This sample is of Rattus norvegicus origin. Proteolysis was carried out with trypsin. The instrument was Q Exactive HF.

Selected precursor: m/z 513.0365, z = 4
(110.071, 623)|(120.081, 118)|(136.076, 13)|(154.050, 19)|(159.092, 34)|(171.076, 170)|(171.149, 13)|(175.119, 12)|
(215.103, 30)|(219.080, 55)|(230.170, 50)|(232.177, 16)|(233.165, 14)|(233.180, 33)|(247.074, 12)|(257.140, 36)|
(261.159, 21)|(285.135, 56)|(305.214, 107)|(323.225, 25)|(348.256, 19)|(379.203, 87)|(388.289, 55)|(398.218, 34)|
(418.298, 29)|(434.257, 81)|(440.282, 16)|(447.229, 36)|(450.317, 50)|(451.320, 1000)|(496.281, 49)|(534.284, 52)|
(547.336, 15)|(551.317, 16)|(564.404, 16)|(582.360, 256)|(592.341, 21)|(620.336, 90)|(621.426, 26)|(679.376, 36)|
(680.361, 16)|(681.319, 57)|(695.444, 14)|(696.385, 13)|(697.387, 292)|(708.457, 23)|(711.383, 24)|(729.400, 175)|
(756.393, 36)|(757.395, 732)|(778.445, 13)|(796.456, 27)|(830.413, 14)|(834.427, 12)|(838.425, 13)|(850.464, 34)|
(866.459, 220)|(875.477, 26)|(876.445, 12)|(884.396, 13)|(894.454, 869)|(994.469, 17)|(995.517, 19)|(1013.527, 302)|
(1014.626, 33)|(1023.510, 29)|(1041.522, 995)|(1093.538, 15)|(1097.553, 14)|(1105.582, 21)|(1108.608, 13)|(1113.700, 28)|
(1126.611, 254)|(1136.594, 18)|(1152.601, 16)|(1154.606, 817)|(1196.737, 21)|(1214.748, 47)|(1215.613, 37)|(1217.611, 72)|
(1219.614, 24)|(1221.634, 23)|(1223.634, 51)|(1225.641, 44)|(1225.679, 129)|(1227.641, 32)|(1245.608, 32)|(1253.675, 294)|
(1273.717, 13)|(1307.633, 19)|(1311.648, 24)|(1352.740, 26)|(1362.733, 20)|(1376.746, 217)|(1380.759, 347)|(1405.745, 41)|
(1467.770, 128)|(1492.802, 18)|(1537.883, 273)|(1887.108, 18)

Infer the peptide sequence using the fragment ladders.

Precursor (4+) at m/z 513.0365: neutral mass 2048.117 Da.

The y series is read from the C-terminus and starts from water plus a proton (19.018):
y1 451.320: +432.302 = K(+304.21)
y2 582.360: +131.040 = M
y3 697.387: +115.027 = maybe D
y4 796.456: +99.069 = V
End of the y ladder to MH+: 1252.67 = unidentified residues

Stepping through the b ions from the N-terminus, beginning from a proton (1.007):
b1 434.257: +433.250 = E with the terminal +304.21
b2 620.336: +186.079 = W
b3 757.395: +137.059 = H
b4 894.454: +137.059 = H
b5 1041.522: +147.068 = F
b6 1154.606: +113.084 = L/I
b7 1253.675: +99.069 = V
b8 1352.740: +99.065 = V
b9 1467.770: +115.030 = maybe D
The last b ion falls 563.34 short of MH+ minus water, which corresponds to a gap (could be K(+304.21) + M, in either order)

The steps fix (+304.21)-EWHHFLVV(115.030 Da)MK(+304.21), where a mass stands for residues that they leave open. Read L as L or I.

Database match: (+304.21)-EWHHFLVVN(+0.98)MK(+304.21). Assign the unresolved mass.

115.030: N(+0.98), 115.027 by calculation
Peptide mass: 2048.116 Da (calculated).

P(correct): 99%
Fragment annotation:
451.320 → y1
582.360 → y2
697.387 → y3
796.456 → y4
434.257 → b1
620.336 → b2
757.395 → b3
379.203 → b3++
894.454 → b4
1041.522 → b5
1154.606 → b6
1253.675 → b7
1352.740 → b8
1467.770 → b9
679.376 → y3-H2O
680.361 → y3-NH3
778.445 → y4-H2O
876.445 → b4-H2O
1023.510 → b5-H2O
1136.594 → b6-H2O
592.341 → a2
729.400 → a3
866.459 → a4
1013.527 → a5
1126.611 → a6
1225.679 → a7
215.103 → int VN(+0.98)
219.080 → int N(+0.98)M-CO
233.165 → int FL-CO
247.074 → int N(+0.98)M
257.140 → int HF-CO
261.159 → int FL
285.135 → int HF
398.218 → int HFL
110.071 → immonium H
120.081 → immonium F
159.092 → immonium W
305.214 → tag ion